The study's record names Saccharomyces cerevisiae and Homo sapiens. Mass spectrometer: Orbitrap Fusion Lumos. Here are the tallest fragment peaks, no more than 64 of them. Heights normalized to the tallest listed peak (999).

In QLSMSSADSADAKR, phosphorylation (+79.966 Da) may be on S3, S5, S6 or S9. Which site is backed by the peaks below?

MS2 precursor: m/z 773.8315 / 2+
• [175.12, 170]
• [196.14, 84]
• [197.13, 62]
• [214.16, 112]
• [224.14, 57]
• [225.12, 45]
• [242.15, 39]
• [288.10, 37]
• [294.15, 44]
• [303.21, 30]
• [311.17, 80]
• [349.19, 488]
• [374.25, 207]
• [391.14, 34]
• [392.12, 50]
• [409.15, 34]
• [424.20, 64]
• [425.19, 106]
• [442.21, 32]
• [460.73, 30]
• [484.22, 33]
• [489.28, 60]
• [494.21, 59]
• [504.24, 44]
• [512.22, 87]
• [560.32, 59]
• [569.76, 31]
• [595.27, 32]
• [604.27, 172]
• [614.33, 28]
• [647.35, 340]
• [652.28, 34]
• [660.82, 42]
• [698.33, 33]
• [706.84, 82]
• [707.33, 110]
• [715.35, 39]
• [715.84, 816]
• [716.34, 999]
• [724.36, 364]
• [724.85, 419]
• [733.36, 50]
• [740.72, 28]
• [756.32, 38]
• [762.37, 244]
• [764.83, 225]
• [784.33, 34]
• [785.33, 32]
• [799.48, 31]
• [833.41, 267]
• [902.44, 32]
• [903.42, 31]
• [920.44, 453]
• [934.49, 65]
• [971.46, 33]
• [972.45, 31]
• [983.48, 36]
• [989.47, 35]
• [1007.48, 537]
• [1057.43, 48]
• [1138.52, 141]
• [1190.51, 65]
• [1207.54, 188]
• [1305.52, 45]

Site: S3. Peptide: QLS(+79.97)MSSADSADAKR. There is a fit between y10(2+) at 504.24, y10 at 1007.48 and y11 at 1138.52 and S3, and none between y10(2+) at 504.24, y10 at 1007.48 and y11 at 1138.52 and S5. It is S3, and not S6, that fits y9 at 920.44, y10 at 1007.48 and y11 at 1138.52. The observation of y6 at 647.35, y9 at 920.44 and y10 at 1007.48 is consistent with S3 and inconsistent with S9.

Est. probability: 99%
Fragment ions:
y1	175.12
a2	214.16
b2-H2O	224.14
b2-NH3	225.12
b2	242.15
y2	303.21
b3-H3PO4	311.17
y3	374.25
b3-H2O	391.14
b3-NH3	392.12
b3	409.15
b4-H3PO4	442.21
y9(2+)	460.73
y4	489.28
y10(2+)	504.24
y5	560.32
y11(2+)	569.76
y12-H3PO4(2+)	604.27
y6	647.35
y13-H3PO4(2+)	660.82
y7	762.37
precursor-H2O(2+)	764.83
y8	833.41
y9-H2O	902.44
y9-NH3	903.42
y9	920.44
y10-H2O	989.47
y10	1007.48
y11	1138.52
y12-H3PO4	1207.54
y12	1305.52